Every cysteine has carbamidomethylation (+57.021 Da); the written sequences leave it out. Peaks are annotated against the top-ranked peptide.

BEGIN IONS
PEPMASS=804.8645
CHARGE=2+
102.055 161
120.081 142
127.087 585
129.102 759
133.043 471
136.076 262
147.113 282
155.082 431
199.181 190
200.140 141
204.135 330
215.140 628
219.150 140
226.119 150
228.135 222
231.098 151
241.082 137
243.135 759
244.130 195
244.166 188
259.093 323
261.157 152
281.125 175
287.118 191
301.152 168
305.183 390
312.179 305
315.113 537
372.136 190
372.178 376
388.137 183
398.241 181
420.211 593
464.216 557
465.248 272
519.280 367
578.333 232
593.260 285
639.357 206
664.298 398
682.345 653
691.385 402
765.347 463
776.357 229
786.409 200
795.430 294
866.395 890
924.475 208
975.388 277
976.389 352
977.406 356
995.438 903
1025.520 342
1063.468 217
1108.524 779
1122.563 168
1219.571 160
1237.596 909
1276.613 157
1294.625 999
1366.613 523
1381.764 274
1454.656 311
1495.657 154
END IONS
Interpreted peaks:
| m/z | ion |
|---|---|
| 102.06 | Imm-E |
| 127.09 | a2 |
| 129.10 | y1-H2O |
| 133.04 | Imm-C(cam) |
| 136.08 | Imm-Y |
| 147.11 | y1 |
| 155.08 | b2 |
| 204.14 | y2 |
| 287.12 | a3 |
| 305.18 | y3 |
| 315.11 | b3 |
| 372.14 | b4 |
| 420.21 | y4 |
| 519.28 | y5 |
| 682.35 | y6 |
| 776.36 | y14++ |
| 795.43 | y7 |
| 924.48 | y8 |
| 1025.52 | y9 |
| 1237.60 | y11 |
| 1276.61 | y12-H2O |
| 1294.63 | y12 |
| 1454.66 | y13 |
Putative peptide: GPCGPDTEIYVDTGK (confidence 99%)
Modifications: only the fixed ones
Chemical formula: C68H105N17O26S
Mass error: +0.4 ppm
Bonds covered: 13 of 14
Observed mass: 1607.714 Da
Stretches of unproven order: P5-D6

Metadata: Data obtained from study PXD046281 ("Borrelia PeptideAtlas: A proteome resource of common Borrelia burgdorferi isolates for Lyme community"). organism=Borreliella burgdorferi.